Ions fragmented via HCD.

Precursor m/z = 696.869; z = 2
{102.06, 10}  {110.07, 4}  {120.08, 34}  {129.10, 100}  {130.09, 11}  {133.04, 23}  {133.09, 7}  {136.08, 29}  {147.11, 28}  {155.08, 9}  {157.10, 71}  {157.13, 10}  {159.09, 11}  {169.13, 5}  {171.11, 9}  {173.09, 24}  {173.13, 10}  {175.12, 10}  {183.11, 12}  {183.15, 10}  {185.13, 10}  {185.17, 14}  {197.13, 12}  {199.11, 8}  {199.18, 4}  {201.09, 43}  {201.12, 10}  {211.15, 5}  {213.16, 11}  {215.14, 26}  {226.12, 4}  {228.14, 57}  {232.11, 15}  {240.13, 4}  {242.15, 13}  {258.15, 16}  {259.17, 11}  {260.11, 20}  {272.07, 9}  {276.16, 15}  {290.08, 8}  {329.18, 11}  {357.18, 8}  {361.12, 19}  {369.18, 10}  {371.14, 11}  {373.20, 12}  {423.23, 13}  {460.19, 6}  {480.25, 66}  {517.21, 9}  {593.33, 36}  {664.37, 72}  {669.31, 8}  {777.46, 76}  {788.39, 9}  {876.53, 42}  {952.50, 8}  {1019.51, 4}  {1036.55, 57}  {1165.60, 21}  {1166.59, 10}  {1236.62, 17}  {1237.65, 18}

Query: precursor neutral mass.
Using (m/z − 1.00728) × 2, the mass is 1391.723 Da.

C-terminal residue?
That is lysine (K).

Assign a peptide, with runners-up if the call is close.
GVAEC[Carbamidomethyl]VLALGFEK [firm]

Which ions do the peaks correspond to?
102.06 → E immonium
120.08 → F immonium
129.10 → a2
130.09 → y1-17
133.04 → C(cam) immonium
147.11 → y1
157.10 → b2
157.13 → int LA-28
171.11 → int VA
173.09 → int AE-28
185.13 → int LA
185.17 → int VL-28
201.09 → int AE
213.16 → int VL
228.14 → b3
232.11 → int C[Carbamidomethyl]V-28
242.15 → int ALG
258.15 → y2-18
260.11 → int C[Carbamidomethyl]V
272.07 → int EC[Carbamidomethyl]-18
276.16 → y2
290.08 → int EC[Carbamidomethyl]
329.18 → a4
357.18 → b4
361.12 → int AEC[Carbamidomethyl]
423.23 → y3
480.25 → y4
517.21 → b5
593.33 → y5
664.37 → y6
777.46 → y7
876.53 → y8
952.50 → b10-18
1036.55 → y9
1165.60 → y10

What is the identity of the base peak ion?
The peak at m/z 129.10 comes from a2, that is, the first 2 residues (GV), charge 1+, minus CO.

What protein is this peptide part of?
Sterol carrier protein 2 (SCP2, P22307), residues 111 to 123.

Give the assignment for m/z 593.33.
m/z 593.33, ion y5, the last 5 residues (LGFEK), charge 1+.